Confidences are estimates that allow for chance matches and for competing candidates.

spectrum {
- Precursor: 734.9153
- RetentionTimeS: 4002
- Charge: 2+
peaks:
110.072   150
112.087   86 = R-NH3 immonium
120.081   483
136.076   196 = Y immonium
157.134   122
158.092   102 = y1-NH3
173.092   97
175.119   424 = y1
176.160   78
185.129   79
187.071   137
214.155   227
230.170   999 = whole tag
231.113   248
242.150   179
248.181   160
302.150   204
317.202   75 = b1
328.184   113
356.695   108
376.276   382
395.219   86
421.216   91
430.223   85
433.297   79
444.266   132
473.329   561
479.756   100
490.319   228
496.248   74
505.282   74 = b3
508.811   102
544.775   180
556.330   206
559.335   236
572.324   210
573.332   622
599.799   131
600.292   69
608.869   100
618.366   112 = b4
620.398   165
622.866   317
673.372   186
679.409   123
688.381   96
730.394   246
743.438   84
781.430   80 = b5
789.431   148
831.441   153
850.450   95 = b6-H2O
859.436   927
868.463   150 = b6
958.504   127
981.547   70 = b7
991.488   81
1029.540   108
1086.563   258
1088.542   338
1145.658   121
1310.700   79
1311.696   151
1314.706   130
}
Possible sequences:
1. (tmt)-STSLYSLLAER	fairly confident
Mods: a TMT 6/10/11-plex tag on the N-terminus
Molecular formula: C62[13C]4H110N15[15N]O21
Precursor mass error: +1.7 ppm
Observed mass: 1467.816 Da

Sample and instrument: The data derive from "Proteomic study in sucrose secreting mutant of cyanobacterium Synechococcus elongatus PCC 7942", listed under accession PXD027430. The sample comes from Synechococcus elongatus PCC 7942 = FACHB-805. Conditions of this sample: strain: PCC 7942. For digestion, trypsin was used. The measurements were made on Q Exactive HF.